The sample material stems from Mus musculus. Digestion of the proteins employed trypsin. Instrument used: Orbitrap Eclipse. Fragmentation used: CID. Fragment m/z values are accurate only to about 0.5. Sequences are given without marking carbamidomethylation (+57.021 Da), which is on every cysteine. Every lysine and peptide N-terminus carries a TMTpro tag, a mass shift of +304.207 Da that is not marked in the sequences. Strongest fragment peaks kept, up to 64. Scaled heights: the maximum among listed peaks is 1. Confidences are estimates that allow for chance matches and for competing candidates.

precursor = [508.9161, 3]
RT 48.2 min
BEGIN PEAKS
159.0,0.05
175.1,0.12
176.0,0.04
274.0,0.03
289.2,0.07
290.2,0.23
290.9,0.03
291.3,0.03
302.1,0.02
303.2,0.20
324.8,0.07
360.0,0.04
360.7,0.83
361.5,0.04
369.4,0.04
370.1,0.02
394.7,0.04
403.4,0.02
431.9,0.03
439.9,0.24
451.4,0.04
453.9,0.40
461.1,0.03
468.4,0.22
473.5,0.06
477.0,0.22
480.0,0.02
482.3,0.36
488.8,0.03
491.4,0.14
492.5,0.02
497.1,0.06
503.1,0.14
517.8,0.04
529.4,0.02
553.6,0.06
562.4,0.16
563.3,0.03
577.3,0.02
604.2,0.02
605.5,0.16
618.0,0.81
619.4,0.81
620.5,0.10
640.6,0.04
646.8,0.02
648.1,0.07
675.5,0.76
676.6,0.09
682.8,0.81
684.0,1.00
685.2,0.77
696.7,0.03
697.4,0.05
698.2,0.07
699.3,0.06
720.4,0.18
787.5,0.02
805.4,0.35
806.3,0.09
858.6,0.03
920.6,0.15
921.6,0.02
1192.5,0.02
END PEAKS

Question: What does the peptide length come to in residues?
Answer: 10 residues long.

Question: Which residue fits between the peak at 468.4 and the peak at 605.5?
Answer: A gap of 137.1 fits histidine (H), residue mass 137.1.

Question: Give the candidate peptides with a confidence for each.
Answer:
1. YHDWGAMNAR [almost certain]

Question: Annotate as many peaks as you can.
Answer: 360.7 [b3++], 619.4 [y6+], 453.9 [b4++], 482.3 [b5++], 805.4 [y7+], 468.4 [b1+], 303.2 [b2++], 720.4 [b3+], 562.4 [y5+], 605.5 [b2+], 920.6 [y8+], 491.4 [y4+], 503.1 [precursor-H2O+++], 175.1 [y1+], 620.5 [y6+ iso1], 806.3 [y7+ iso1], 517.8 [b6++], 563.3 [y5+ iso1], 921.6 [y8+ iso1], 403.4 [y7++], 492.5 [y4+ iso1], 529.4 [y9++]